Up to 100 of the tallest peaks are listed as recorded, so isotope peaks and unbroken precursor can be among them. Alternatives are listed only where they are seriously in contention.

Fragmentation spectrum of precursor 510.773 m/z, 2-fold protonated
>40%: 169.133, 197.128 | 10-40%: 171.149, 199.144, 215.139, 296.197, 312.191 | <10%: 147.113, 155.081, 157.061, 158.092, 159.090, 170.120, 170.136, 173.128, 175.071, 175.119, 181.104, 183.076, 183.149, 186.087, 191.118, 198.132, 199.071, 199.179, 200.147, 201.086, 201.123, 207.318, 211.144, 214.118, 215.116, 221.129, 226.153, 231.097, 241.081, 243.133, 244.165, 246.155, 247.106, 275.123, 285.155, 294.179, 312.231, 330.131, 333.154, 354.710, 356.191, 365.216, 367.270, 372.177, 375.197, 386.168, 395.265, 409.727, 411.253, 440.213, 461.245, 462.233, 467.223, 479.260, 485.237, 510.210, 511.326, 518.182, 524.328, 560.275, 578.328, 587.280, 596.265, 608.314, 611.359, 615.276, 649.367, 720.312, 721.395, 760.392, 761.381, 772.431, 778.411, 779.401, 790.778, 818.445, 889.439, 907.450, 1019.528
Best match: IEEAVNAFK
Est. probability: 0.99
Calculated monoisotopic mass: 1019.5288 Da
Bonds covered: 8 of 8
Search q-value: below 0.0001
Taxon: Homo sapiens
Neutral mass: 1019.531 Da
Peaks accounted for: y1 147.11, a2 215.14, b2 243.13, y2 294.18, y3 365.22, b3 372.18, y4-NH3 462.23, y4 479.26, y5 578.33, y6 649.37, y7-H2O 760.39, y7-NH3 761.38, y7 778.41, y8-H2O 889.44, y8 907.45

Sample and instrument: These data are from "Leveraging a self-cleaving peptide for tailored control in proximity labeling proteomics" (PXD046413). The specimen is from Homo sapiens. The peptides result from digestion with trypsin. The experiment used Q Exactive HF as its mass spectrometer. The software merged each recognised isotope cluster into one peak at charge 1.